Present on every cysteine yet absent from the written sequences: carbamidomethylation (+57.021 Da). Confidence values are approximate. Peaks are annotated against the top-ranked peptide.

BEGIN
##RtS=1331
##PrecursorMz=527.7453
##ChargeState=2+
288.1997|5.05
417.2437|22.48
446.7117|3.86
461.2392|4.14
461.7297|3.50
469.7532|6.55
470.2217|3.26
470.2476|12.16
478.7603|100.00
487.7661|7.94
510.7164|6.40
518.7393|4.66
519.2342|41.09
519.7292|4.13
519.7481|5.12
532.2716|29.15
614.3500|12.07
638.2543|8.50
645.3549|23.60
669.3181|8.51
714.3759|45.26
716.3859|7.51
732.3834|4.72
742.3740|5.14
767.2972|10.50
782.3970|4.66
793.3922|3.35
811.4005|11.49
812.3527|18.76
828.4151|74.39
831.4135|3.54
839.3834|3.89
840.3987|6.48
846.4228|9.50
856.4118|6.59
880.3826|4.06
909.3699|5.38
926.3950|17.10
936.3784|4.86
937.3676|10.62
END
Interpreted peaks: 288.1997 y2 | 417.2437 y3 | 532.2716 y4 | 645.3549 y5 | 812.3527 y6 | 926.3950 y7 | 638.2543 b5 | 767.2972 b6 | 880.3826 b7 | 714.3759 y6-H3PO4 | 828.4151 y7-H3PO4 | 909.3699 y7-NH3 | 669.3181 b6-H3PO4 | 782.3970 b7-H3PO4 | 478.7603 precursor-H3PO4++ | 518.7393 precursor-H2O++ | 519.2342 precursor-NH3++
Top hit: KNS[Phospho]LDELR
Match confidence: 99%
Modifications: phosphorylation on S3
Calculated monoisotopic mass: 1053.4856 Da
Mass error: -9.0 ppm
Share of listed intensity explained: 74%
Cleavages seen: 7 of 7
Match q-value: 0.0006
Taxon: Homo sapiens

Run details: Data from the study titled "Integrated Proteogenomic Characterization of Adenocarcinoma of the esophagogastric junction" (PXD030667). The sample is from Homo sapiens. Protein digestion was performed with trypsin. For these measurements the instrument was autoflex.